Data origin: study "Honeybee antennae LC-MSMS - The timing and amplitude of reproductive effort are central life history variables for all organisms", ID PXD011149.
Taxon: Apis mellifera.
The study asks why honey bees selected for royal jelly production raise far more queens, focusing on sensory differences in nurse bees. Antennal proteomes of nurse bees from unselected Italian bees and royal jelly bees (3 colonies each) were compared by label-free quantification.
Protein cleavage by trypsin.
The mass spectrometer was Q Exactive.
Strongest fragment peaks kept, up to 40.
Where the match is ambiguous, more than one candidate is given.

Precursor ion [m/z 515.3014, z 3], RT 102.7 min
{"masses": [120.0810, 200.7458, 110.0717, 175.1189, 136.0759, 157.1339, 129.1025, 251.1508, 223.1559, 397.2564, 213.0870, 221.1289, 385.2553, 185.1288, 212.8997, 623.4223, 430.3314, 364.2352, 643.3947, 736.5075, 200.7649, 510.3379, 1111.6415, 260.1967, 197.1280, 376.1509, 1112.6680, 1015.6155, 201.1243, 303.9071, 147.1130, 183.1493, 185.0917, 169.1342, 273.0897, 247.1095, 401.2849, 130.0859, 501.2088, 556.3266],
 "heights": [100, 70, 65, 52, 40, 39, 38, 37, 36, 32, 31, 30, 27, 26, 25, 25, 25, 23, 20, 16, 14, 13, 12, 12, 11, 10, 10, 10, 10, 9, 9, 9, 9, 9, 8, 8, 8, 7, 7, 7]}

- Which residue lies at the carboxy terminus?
  Lysine, symbol K.

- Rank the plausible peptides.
  LATFPDYLLIHLK
Confidence: high

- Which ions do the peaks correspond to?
  - 147.1130: y1
- 260.1967: y2
- 397.2564: y3
- 510.3379: y4
- 623.4223: y5
- 736.5075: y6
- 1111.6415: y9
- 556.3266: y9²⁺
- 185.1288: b2
- 129.1025: y1-H2O
- 130.0859: y1-NH3
- 157.1339: a2
- 185.0917: int. PD-CO
- 213.0870: int. PD
- 223.1559: int. IH-CO
- 251.1508: int. IH
- 364.2352: int. LIH
- 376.1509: int. PDY
- 110.0717: imm H
- 120.0810: imm F
- 136.0759: imm Y

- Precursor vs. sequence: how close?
  Using the theoretical m/z of 515.3009, one obtains an error of +0.9 ppm.

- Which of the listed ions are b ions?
  b2.

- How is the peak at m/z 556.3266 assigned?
  It is y9²⁺ at m/z 556.3266: the last 9 residues (PDYLLIHLK), charge 2+.

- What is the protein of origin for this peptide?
  Ubiquitin carboxyl-terminal hydrolase (552324, A0A7M7R8P2), residues 549 to 561.